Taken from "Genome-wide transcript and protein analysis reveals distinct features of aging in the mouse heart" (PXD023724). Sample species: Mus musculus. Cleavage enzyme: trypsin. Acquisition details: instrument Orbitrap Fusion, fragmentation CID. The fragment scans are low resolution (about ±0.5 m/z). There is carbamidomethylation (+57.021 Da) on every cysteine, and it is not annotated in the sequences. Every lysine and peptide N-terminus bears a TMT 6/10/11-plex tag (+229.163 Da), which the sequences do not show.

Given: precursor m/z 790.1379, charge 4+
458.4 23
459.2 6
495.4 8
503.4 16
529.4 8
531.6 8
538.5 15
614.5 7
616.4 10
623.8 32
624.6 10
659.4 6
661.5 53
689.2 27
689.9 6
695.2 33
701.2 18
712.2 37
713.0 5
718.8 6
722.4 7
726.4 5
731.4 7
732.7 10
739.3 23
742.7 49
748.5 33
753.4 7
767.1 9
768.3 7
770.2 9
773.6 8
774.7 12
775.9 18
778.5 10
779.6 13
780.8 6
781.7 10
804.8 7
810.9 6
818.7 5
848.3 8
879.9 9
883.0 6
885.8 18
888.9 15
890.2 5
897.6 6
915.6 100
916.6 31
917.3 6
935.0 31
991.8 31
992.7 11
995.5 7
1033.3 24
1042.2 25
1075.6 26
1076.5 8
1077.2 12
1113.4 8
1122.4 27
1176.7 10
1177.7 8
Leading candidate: AGHPFMWNEHLGYVLTCPSN(+0.98)LGTGLR, 98%
Explained intensity: 58% | Backbone bonds with an ion: 11 of 25 | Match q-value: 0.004 | Protein match: Creatine kinase M-type (Ckm, P07310) | Location: 267-292 | Organism: Mus musculus | Measured neutral mass: 3156.522 Da | Order not fixed by the main ion series: A1-H3, P4-F5, M6-Y13, G22-R26
Ions assigned:
m/z 458.4: y9^2
m/z 495.4: b3
m/z 503.4: y5
m/z 538.5: y10^2
m/z 616.4: y6
m/z 623.8: b14^3
m/z 661.5: b15^3
m/z 695.2: y13^2
m/z 731.4: y7
m/z 739.3: b5
m/z 748.5: b17^3
m/z 818.7: y8
m/z 885.8: b13^2
m/z 888.9: y23^3
m/z 897.6: y9-18
m/z 915.6: y9
m/z 916.6: y9+i
m/z 935.0: b14^2
m/z 991.8: b15^2
m/z 1042.2: b16^2
m/z 1075.6: y10
m/z 1076.5: y10+i
m/z 1122.4: b17^2
m/z 1176.7: y11
m/z 1177.7: y11+i